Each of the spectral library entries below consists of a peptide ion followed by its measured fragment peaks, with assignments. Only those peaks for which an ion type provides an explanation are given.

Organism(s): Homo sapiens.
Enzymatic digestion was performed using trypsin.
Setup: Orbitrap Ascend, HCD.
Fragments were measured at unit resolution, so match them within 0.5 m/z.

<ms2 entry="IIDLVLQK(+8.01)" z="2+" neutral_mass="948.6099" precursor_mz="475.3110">
<peak_mz>155.1 199.2 227.1 283.1 396.2 466.2 495.3 608.4 723.5 836.6</peak_mz>
<relInt>25.6 81.7 45.8 24.4 35.7 15.6 14.6 18.1 100.0 35.7</relInt>
<ann>"y1" "a2" "b2" "y2" "y3" "precursor-H2O++" "y4" "y5" "y6" "y7"</ann>
</ms2>
Estimated confidence: near certain, 99%

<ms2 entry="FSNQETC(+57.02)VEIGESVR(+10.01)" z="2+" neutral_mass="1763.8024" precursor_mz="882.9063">
<peak_mz>185.1 207.1 235.0 284.2 349.1 371.2 372.0 459.2 477.2 500.3 539.2 557.3 589.2 606.4 670.4 781.5 799.5 800.4 898.5 1058.5 1141.5 1159.6 1270.6 1288.6 1399.6 1416.6 1530.6</peak_mz>
<relInt>12.6 4.6 7.2 5.5 5.3 18.3 5.7 6.3 7.5 5.7 5.0 50.2 7.5 6.6 32.5 7.1 63.7 8.7 34.1 52.9 6.4 100.0 12.6 51.4 8.7 12.0 6.2</relInt>
<ann>"y1" "a2" "b2" "y2" "b3" "y3" "y3 13C" "b4-H2O" "b4" "y4" "y5-H2O" "y5" "b5-NH3" "b5" "y6" "y7-H2O" "y7" "y7 13C" "y8" "y9" "y10-H2O" "y10" "y11-H2O" "y11" "y12-NH3" "y12" "y13"</ann>
</ms2>
Estimated confidence: near certain, 99%

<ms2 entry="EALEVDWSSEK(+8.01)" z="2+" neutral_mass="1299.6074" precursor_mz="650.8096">
<peak_mz>137.1 155.0 159.1 173.1 183.0 201.1 284.2 296.1 314.2 371.1 425.2 443.1 458.2 524.3 542.3 644.3 759.4 858.4 902.5 969.4 987.5 1100.6 1171.5</peak_mz>
<relInt>11.7 16.9 12.9 20.0 28.1 24.0 9.1 30.6 11.1 22.4 10.0 10.8 39.4 7.8 10.1 52.1 87.0 100.0 18.3 25.0 71.5 34.5 11.2</relInt>
<ann>"y1-H2O" "y1" "immonium W" "a2" "b2-H2O" "b2" "y2" "b3-H2O" "b3" "y3" "b4-H2O" "b4" "y4" "b5-H2O" "b5" "y5" "y6" "y7" "a8" "y8-H2O" "y8" "y9" "y10"</ann>
</ms2>
Estimated confidence: near certain, 99%

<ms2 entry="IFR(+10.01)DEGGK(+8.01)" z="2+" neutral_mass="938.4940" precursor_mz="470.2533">
<peak_mz>120.0 137.1 155.1 212.1 269.1 398.2 409.1 427.2 461.3 542.3 679.5 728.3 785.4 826.4</peak_mz>
<relInt>30.2 71.5 27.8 22.3 32.4 24.8 26.5 100.0 23.4 53.3 23.9 28.6 51.5 37.4</relInt>
<ann>"immonium F" "y1-H2O" "y1" "y2" "y3" "y4" "b3-H2O" "b3" "precursor-H2O++" "b4" "y6" "b6" "b7" "y7"</ann>
</ms2>
Estimated confidence: near certain, 99%